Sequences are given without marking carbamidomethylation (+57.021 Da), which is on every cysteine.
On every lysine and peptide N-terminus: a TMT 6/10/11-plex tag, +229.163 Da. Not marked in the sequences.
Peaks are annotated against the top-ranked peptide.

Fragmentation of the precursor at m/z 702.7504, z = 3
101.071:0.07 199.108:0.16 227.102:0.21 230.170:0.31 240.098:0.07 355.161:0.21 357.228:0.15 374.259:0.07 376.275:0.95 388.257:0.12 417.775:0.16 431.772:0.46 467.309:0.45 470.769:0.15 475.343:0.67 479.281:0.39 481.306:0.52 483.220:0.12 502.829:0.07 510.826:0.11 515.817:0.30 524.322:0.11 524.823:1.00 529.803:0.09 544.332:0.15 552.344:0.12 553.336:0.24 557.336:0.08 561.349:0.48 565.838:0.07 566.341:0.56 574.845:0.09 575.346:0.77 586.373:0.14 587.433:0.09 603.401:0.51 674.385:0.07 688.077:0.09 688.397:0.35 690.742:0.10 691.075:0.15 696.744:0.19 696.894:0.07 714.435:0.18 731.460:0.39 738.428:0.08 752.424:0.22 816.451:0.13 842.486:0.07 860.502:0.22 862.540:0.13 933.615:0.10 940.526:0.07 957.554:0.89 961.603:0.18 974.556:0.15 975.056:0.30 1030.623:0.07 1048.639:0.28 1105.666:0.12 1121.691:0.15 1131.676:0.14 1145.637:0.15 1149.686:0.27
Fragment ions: 101.071 = immonium Q; 199.108 = internal TP; 227.102 = internal PE; 230.170 = cleaved tag; 355.161 = internal PEQ; 376.275 = y1+; 388.257 = b3++; 431.772 = b4++; 470.769 = y6-NH3++; 475.343 = y2+; 479.281 = y6++; 481.306 = b5++; 483.220 = internal PEQQ; 515.817 = b6-H2O++; 524.823 = b6++; 529.803 = y7++; 566.341 = b7-H2O++; 575.346 = b7++; 586.373 = y3-NH3+; 587.433 = b1+; 603.401 = y3+; 688.397 = b9++; 696.744 = precursor-H2O+++; 714.435 = y4-NH3+; 731.460 = y4+; 752.424 = b10++; 816.451 = b11++; 842.486 = y5-H2O+; 860.502 = y5+; 862.540 = b4+; 933.615 = a5+; 940.526 = y6-NH3+; 957.554 = y6+; 961.603 = b5+; 1030.623 = b6-H2O+; 1048.639 = b6+; 1121.691 = a7+; 1131.676 = b7-H2O+; 1145.637 = y8+; 1149.686 = b7+
ID: KSTSVSTPEQQVK (firm)
Molecular formula: C83[13C]12H163N20[15N]3O29; Calculated monoisotopic mass: 2105.2301 Da; Error: -0.3 ppm; Bond coverage: 11 of 12; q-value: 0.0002; From protein: Heterochromatin protein 1-binding protein 3 (HP1BP3, Q5ZM33); Location: 247-259; Protein's organism: Gallus gallus; Precursor neutral mass: 2105.229 Da

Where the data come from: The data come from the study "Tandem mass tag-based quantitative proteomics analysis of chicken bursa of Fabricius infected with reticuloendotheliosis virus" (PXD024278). This sample is of Gallus gallus origin. Sample conditions: strain: specific-pathogen-free chicken; material: bursa of Fabricius; fraction: 5. Peptides were produced with trypsin as the protease. Mass spectrometer Q Exactive Plus, fragmentation HCD.